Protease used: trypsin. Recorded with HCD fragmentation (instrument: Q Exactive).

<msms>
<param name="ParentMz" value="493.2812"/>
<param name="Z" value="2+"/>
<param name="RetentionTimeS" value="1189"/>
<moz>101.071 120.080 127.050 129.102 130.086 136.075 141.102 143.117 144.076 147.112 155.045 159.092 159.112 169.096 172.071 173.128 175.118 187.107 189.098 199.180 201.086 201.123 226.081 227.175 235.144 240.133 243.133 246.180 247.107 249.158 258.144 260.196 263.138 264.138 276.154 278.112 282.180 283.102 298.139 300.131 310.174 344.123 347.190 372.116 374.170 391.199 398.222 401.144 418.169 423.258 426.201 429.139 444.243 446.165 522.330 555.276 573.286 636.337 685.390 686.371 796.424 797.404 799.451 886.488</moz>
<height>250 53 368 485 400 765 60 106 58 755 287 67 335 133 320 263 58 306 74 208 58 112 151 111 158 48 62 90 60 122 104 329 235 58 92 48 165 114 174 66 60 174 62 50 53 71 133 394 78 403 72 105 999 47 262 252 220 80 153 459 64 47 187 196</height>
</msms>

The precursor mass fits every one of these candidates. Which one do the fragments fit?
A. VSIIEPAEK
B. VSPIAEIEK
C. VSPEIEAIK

A

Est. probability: 0.99
Assignments: 444.243: y4, 147.112: y1, 129.102: y1-H2O, 686.371: y6, 130.086: y1-NH3, 159.112: a2, 187.107: b2, 555.276: y5-H2O, 573.286: y5, 886.488: y8, 799.451: y7, 298.139: internal EPA, 282.180: b3-H2O, 169.096: b2-H2O, 258.144: y2-H2O, 276.154: y2, 347.190: y3
Further peaks fit a co-eluting peptide: GNQYVYLK, 2+, precursor 492.76. Ions: 172.071: b2, 260.196: y2, 300.131: b3, 423.258: y3, 522.330: y4, 685.390: y5